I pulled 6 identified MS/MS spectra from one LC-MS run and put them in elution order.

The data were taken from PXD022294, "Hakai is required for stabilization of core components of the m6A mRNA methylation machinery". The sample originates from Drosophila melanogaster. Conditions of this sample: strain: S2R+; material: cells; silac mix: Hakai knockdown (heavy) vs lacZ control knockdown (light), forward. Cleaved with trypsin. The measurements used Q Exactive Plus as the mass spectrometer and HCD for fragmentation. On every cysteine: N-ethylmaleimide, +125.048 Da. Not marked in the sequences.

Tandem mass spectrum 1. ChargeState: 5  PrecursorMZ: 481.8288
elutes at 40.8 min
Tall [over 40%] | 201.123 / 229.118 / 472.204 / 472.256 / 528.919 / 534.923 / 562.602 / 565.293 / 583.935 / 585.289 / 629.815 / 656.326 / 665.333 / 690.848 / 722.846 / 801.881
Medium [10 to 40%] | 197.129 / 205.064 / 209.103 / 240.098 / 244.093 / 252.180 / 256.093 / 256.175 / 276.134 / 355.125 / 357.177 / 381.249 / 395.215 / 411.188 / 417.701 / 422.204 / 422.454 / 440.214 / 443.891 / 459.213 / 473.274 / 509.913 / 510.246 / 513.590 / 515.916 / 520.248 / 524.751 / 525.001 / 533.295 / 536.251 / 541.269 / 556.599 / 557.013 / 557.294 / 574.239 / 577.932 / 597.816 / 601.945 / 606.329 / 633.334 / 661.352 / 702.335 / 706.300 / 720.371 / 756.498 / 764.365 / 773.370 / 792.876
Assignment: VEQDLAM[Oxidation]GTDAEGEKIKDHM[Oxidation]R
Posterior probability: 0.99
Alternative assignments: -
Mods: oxidation on M7 and oxidation on M20
Molecular formula: C97H161N29O38S2
Protein match: Protein ROP (Rop, Q07327)
Protein positions: 377-397
Measured neutral mass: 2404.108 Da
Marked peaks:
  722.85 y_12^2+
  534.92 y_14^3+
  472.26 y_7^2+
  201.12 a_2
  472.20 b_4
  565.29 y_9^2+
  665.33 y_11^2+
  229.12 b_2
  585.29 b_5
  656.33 b_6
  801.88 y_14^2+
  629.82 y_10^2+
  690.85 y_12-CH4SO^2+
  583.94 y_15^3+
  244.09 int(QD)
  357.18 b_3
  459.21 y_3
  205.06 int(M[Oxidation]G)
  443.89 y_11^3+
  792.88 y_14-H2O^2+
  515.92 y_13^3+
  533.30 y_9-CH4SO^2+
  633.33 y_11-CH4SO^2+
  557.29 a_5
  702.34 y_5
  395.22 y_3-CH4SO
  597.82 y_10-CH4SO^2+
  764.37 y_13-H2O^2+
  773.37 y_13^2+
  574.24 y_4

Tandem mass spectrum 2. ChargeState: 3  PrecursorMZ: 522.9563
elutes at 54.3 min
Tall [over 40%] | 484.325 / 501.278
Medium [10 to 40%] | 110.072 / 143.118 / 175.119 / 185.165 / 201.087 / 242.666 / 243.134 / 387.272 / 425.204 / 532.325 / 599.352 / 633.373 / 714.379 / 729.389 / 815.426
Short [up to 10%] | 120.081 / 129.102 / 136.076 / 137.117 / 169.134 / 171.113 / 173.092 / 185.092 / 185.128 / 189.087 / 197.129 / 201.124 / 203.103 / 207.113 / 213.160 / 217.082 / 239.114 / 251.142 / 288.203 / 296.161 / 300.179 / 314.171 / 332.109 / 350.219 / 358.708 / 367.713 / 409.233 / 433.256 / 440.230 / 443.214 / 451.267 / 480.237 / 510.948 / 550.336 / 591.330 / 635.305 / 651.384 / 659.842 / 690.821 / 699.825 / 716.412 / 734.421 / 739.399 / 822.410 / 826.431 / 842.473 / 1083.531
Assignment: IVHTVTTTDDPVIR
Posterior probability: 0.99
Alternative assignments: -
Mods: none
Molecular formula: C68H115N19O23
Protein match: Eukaryotic translation initiation factor 3 subunit D-1 (eIF3d1, Q9VCK0)
Protein positions: 229-242
Measured neutral mass: 1565.847 Da
Marked peaks:
  484.33 y_4
  242.67 y_4^2+
  714.38 y_6
  599.35 y_5
  175.12 y_1
  387.27 y_3
  815.43 y_7
  185.17 a_2
  532.33 b_5-H2O
  633.37 b_6-H2O
  110.07 immonium H
  550.34 b_5
  288.20 y_2
  350.22 b_3
  651.38 b_6
  734.42 b_7-H2O
  451.27 b_4
  217.08 int(TD)
  185.09 int(TT-H2O)
  332.11 int(TDD)
  189.09 int(TD-CO)
  1083.53 b_10
  169.13 int(PV-CO)
  213.16 b_2
  197.13 int(PV)
  300.18 y_5^2+
  239.11 int(HT)
  201.12 int(TV)
  203.10 int(TT)
  433.26 b_4-H2O
  367.71 b_7-H2O^2+

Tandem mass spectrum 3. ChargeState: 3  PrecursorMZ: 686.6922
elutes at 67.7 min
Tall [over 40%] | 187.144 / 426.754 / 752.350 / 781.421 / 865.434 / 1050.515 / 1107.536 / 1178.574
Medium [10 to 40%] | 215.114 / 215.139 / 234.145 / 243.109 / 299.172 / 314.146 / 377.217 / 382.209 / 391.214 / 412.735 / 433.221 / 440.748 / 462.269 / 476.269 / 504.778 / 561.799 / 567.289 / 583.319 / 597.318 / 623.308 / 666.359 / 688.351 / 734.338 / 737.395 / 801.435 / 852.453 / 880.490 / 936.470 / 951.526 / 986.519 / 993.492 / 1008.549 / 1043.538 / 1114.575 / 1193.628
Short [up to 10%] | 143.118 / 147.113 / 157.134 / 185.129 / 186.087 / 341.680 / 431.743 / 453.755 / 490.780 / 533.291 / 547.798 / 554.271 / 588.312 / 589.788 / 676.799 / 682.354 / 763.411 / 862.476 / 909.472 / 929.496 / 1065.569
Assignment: TIKHDSVVAGGGAIEM[Oxidation]ELSK
Posterior probability: 0.99
Alternative assignments: -
Mods: oxidation on M16
Molecular formula: C87H148N24O31S
Protein match: T-complex protein 1 subunit eta (CCT7, Q9VHL2)
Protein positions: 398-417
Measured neutral mass: 2057.055 Da
Marked peaks:
  752.35 y_6
  1107.54 y_11
  865.43 y_7
  1178.57 y_12
  187.14 a_2
  781.42 b_7
  1050.52 y_10
  440.75 b_8^2+
  880.49 b_8
  476.27 y_4
  1043.54 y_11-CH4SO
  597.32 b_13^2+
  623.31 y_5
  234.15 y_2
  391.21 b_7^2+
  993.49 y_9
  215.14 b_2
  951.53 b_9
  936.47 y_8
  561.80 b_12^2+
  433.22 y_7^2+
  243.11 int(AGGG)
  801.44 y_7-CH4SO
  382.21 b_7-H2O^2+
  1114.58 y_12-CH4SO
  1193.63 b_13
  986.52 y_10-CH4SO
  299.17 int(GGAI)
  688.35 y_6-CH4SO
  734.34 y_6-H2O
  504.78 b_10^2+
  1008.55 b_10
  763.41 b_7-H2O
  186.09 int(AGG)
  682.35 b_6
  1065.57 b_11
  533.29 b_11^2+
  554.27 y_11^2+
  589.79 y_12^2+
  341.68 b_6^2+
  588.31 b_13-H2O^2+
  929.50 y_9-CH4SO
  147.11 y_1
  431.74 b_8-H2O^2+
  157.13 int(AI-CO)
  862.48 b_8-H2O
  185.13 int(AI)

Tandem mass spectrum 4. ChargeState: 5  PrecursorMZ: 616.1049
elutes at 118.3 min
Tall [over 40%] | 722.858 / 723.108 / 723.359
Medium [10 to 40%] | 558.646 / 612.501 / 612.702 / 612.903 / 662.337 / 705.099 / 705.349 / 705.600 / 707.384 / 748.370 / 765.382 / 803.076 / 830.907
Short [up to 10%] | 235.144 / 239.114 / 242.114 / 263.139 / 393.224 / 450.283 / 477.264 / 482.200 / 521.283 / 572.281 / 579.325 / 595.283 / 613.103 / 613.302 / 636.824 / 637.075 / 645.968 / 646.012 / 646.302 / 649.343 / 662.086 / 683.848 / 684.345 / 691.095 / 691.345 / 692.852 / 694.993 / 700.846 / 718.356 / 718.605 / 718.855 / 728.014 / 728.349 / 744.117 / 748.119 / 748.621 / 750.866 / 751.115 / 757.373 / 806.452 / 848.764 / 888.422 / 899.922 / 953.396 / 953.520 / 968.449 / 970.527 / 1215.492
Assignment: STAGDTHLGGEDFDNRLVTHFVQEFKR
Posterior probability: 0.90
Alternative assignments: -
Mods: none
Molecular formula: C134H202N40O44
Protein match: Heat shock 70 kDa protein cognate 4 (Hsc70-4, P11147)
Protein positions: 221-247
Measured neutral mass: 3075.488 Da
Marked peaks:
  765.38 y_19^3+
  612.70 precursor-NH3^5+
  558.65 y_13^3+
  612.90 precursor-NH3^5+ M+1
  803.08 y_20^3+
  612.50 precursor-H2O^5+
  707.38 y_5
  806.45 y_6
  646.01 y_15^3+
  613.10 precursor-NH3^5+ M+2
  242.11 b_3-H2O
  613.30 precursor-NH3^5+ M+3
  477.26 y_7^2+
  953.52 y_7
  848.76 y_21^3+
  579.33 y_4
  450.28 y_3

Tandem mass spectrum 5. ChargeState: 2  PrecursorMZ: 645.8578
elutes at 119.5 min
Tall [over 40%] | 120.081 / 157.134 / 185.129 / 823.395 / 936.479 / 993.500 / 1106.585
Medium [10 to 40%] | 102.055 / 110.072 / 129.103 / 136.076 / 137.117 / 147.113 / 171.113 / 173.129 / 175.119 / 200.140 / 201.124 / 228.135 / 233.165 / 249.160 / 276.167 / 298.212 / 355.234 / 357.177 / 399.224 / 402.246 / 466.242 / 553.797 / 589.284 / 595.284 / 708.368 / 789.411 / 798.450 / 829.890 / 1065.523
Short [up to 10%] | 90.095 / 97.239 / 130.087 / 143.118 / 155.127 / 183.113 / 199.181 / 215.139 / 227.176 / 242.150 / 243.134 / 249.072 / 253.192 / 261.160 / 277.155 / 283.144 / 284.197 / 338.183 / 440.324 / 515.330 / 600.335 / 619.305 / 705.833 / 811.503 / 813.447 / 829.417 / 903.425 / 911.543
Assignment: AILGLDLEQYR
Posterior probability: 0.99
Alternative assignments: -
Mods: none
Molecular formula: C58H95N15O18
Protein match: Glycerol-3-phosphate dehydrogenase (Gpo1, Q7K569)
Protein positions: 119-129
Measured neutral mass: 1289.701 Da
Marked peaks:
  993.50 y_8
  185.13 b_2
  157.13 a_2
  823.40 y_6
  1106.59 y_9
  936.48 y_7
  136.08 immonium Y
  708.37 y_5
  595.28 y_4
  355.23 b_4
  553.80 y_9^2+
  175.12 y_1
  171.11 int(LG)
  399.22 int(LGLD)
  466.24 y_3
  298.21 b_3
  102.06 immonium E
  284.20 int(ILG)
  199.18 int(IL-CO)
  143.12 int(LG-CO)
  338.18 y_2
  243.13 int(LE)
  215.14 int(LE-CO)
  227.18 int(IL)

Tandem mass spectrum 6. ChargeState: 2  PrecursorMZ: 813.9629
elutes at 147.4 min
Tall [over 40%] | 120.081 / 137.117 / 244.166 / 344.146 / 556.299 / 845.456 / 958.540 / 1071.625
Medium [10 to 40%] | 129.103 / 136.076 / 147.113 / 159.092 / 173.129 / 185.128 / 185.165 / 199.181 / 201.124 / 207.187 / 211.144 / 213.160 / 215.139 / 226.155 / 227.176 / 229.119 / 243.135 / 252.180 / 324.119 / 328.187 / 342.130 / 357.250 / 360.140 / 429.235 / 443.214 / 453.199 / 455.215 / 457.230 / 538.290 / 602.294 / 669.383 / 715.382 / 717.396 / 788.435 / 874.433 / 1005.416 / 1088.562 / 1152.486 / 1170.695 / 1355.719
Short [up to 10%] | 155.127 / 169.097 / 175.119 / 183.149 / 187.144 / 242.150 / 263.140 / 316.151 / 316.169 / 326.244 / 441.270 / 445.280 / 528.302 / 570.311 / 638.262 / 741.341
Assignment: IDDIVLLGATMQIPK
Posterior probability: 0.99
Alternative assignments: -
Mods: none
Molecular formula: C73H127N17O22S
Protein match: LD21269p (Dmel\CG7182, Q9VSI1)
Protein positions: 348-362
Measured neutral mass: 1625.911 Da
Marked peaks:
  845.46 y_8
  244.17 y_2
  344.15 b_3
  556.30 b_5
  958.54 y_9
  1071.63 y_10
  443.21 int(DDIV)
  457.23 b_4
  669.38 b_6
  201.12 a_2
  129.10 y_1-H2O
  1170.70 y_11
  429.24 a_4
  213.16 int(IV)
  229.12 b_2
  788.44 y_7
  147.11 y_1
  185.17 int(IV-CO)
  328.19 int(DIV)
  717.40 y_6
  357.25 y_3
  199.18 int(LL-CO)
  211.14 int(IP)
  538.29 b_5-H2O
  226.16 y_2-H2O
  227.18 int(LL)
  326.24 int(IVL)
  528.30 a_5
  183.15 int(IP-CO)
  242.15 int(QI)
  316.15 a_3
  441.27 int(DIVL)